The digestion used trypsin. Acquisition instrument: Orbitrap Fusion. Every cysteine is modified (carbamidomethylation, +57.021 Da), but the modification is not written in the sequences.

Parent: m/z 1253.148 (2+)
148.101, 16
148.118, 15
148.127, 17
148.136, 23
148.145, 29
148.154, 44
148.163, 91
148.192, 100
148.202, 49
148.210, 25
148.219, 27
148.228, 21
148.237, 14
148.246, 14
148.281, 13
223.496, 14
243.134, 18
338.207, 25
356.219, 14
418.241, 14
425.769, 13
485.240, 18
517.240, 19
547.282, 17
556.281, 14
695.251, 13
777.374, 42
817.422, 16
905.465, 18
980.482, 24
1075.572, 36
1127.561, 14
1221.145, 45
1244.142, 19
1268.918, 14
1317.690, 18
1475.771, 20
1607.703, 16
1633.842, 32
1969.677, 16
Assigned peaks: b2 (243.134); b3-18 (338.207); b3 (356.219); y4 (418.241); b4-18 (485.240); y5 (547.282); b5-18 (556.281); y7 (777.374); y16^2 (817.422); y8 (905.465); y10 (1075.572); precursor-64^2 (1221.145); precursor-18^2 (1244.142); y12 (1317.690); y14 (1475.771); y16 (1633.842)
Sequence: ELLM(+15.99)AQGLSASALEGLKTEEGSVR
Estimated confidence: 0.90
Mods: oxidation on M4; Calculated monoisotopic mass: 2504.2792 Da; Share of listed intensity explained: 36%; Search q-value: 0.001; Protein match: Kinesin-like protein KIF1C (KIF1C, O43896); Residues: 375-398; Organism: Homo sapiens; Stretches of unproven order: E1-L2, M4-L8, S9-A10, S11-A12, L13-E14, G15-L16, T18-E19, G21-R24